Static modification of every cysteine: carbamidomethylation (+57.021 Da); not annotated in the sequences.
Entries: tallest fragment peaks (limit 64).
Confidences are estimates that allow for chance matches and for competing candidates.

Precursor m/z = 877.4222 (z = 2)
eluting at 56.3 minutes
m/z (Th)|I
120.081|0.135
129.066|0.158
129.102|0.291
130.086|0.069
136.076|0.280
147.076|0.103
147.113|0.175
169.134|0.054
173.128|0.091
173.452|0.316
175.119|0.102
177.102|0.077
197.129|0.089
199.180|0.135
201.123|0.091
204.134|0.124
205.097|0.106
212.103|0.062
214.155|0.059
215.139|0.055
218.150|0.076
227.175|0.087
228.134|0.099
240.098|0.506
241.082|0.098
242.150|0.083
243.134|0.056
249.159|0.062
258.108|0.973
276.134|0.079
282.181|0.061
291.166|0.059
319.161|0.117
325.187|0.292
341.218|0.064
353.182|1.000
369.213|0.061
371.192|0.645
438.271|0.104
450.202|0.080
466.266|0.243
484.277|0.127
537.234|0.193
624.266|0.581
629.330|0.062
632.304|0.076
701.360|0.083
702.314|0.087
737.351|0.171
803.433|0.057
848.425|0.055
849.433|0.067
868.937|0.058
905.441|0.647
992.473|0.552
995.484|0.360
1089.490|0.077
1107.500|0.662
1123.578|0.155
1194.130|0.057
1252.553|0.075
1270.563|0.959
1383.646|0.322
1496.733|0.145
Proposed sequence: EQLLYDSPAISSMDGK [0.99]
Modifications: none
Elemental formula: C75H120N18O28S
Calculated monoisotopic mass: 1752.8240 Da
Precursor error: +3.3 ppm
Explained intensity: 75%
Backbone bonds with an ion: 13 of 15
From protein: Response regulator (SMUL_2108, A0AA86APQ0)
Precursor neutral mass: 1752.830 Da
Peak annotations:
| m/z | ion |
|---|---|
| 353.182 | b3-H2O |
| 258.108 | b2 |
| 1270.563 | y12 |
| 1107.500 | y11 |
| 905.441 | y9 |
| 371.192 | b3 |
| 624.266 | y6 |
| 992.473 | y10 |
| 240.098 | b2-H2O |
| 1383.646 | y13 |
| 129.102 | y1-H2O |
| 136.076 | imm Y |
| 466.266 | b4-H2O |
| 537.234 | y5 |
| 147.113 | y1 |
| 737.351 | y7 |
| 1496.733 | y14 |
| 199.180 | int(LL-CO) |
| 484.277 | b4 |
| 204.134 | y2 |
| 319.161 | y3 |
| 241.082 | b2-NH3 |
| 201.123 | int(IS) |
| 173.128 | int(IS-CO) |
| 227.175 | int(LL) |
| 242.150 | int(QL) |
| 450.202 | y4 |
| 1089.490 | y11-H2O |
| 1252.553 | y12-H2O |
| 130.086 | y1-NH3 |
| 629.330 | b5-H2O |
| 369.213 | int(SPAI) |
| 282.181 | int(PAI) |
| 214.155 | int(QL-CO) |

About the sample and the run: Organisms in this study: Sulfurospirillum multivorans and Sulfurospirillum cavolei NBRC 109482. The sample: material: cells; extract: crude extract, short SDS gel cleanup. Proteolysis was carried out with trypsin. Fragmentation by HCD; spectra measured on Orbitrap Fusion.